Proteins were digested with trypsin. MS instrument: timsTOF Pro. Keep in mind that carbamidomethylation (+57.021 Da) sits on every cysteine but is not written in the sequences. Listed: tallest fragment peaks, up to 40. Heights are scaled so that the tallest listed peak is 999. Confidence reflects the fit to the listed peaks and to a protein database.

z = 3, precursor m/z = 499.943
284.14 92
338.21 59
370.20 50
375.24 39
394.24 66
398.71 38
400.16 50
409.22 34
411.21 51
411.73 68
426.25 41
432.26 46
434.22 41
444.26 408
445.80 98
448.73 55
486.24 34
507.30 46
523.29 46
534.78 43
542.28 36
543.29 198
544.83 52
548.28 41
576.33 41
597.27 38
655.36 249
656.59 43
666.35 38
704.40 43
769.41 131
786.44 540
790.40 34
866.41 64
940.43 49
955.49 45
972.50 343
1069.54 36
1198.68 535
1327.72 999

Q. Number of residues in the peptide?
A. The peptide has 13 residues.

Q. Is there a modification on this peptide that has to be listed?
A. No modifications to list.

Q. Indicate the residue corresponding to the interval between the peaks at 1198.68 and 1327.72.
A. The residue matching the gap of 129.04 is glutamate (E), residue mass 129.04.

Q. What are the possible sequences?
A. GIELLADWRPTAR - 99%

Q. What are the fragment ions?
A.
444.26: y4+
786.44: y6+
972.50: y8+
543.29: y9++
1198.68: y10+
1327.72: y11+
426.25: y4-H2O+
769.41: y6-NH3+
955.49: y8-NH3+
534.78: y9-NH3++
655.36: y11-H2O++
486.24: LADW internal

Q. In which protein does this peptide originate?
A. TonB-dependent receptor (CCNA_01203, A0A0H3C6R8), residues 515 to 527.

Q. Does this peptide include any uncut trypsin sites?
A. None were missed.

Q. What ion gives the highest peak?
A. Ion y11+ is the peak at m/z 1327.72: the last 11 residues (ELLADWRPTAR), charge 1+.